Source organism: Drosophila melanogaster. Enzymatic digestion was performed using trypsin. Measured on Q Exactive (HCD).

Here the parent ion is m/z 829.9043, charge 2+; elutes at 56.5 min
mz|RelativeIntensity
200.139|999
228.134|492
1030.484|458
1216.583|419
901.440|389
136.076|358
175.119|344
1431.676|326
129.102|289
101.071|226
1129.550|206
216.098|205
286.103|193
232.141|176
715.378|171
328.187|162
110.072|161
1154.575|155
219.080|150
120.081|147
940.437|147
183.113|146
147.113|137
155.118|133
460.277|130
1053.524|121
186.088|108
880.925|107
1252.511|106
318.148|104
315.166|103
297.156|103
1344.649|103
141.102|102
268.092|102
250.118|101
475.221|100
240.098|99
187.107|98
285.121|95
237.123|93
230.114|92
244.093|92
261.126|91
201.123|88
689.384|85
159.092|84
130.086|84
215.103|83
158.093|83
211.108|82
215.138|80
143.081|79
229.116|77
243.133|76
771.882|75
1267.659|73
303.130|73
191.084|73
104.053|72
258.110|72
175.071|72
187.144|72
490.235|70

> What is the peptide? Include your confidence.
NISQSVEGEYTYLR [confident]

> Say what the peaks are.
101.071 imm(Q) | 136.076 imm(Y) | 158.093 y1-NH3 | 175.119 y1 | 183.113 int(IS-H2O) | 187.107 int(SV) | 200.139 a2 | 201.123 int(IS) | 211.108 b2-NH3 | 216.098 int(SQ) | 228.134 b2 | 229.116 int(VE) | 285.121 int(SQS-H2O) | 297.156 b3-H2O | 303.130 int(SQS) | 315.166 b3 | 715.378 y5 | 901.440 y7 | 1030.484 y8 | 1129.550 y9 | 1216.583 y10 | 1344.649 y11 | 1431.676 y12